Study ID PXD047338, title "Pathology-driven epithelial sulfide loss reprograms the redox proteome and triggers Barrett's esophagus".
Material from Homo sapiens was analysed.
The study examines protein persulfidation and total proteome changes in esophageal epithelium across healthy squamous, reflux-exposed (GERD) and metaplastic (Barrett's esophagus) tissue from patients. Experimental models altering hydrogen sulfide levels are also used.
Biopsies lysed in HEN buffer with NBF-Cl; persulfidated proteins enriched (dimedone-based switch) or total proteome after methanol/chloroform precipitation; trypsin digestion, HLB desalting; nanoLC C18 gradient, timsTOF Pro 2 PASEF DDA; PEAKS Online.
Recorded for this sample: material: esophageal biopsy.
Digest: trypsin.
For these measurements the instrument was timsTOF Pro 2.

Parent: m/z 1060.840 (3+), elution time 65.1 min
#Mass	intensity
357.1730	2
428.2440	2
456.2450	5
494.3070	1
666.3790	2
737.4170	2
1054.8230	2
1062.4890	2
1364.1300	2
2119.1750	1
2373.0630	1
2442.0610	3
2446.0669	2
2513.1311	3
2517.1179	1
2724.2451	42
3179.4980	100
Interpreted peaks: [(3179.4980, "p+"), (2724.2451, "y24+"), (456.2450, "b5+"), (1054.8230, "p-NH3+++"), (666.3790, "b7+"), (737.4170, "b8+")]
Possible peptides:
#1 VADGLPLAASM[Oxidation]QEDEQSGRDLQQYQSQAK selected as M+1: 40%
#2 something unlisted: 60%
Measured neutral mass: 3179.498 Da (M+1 peak)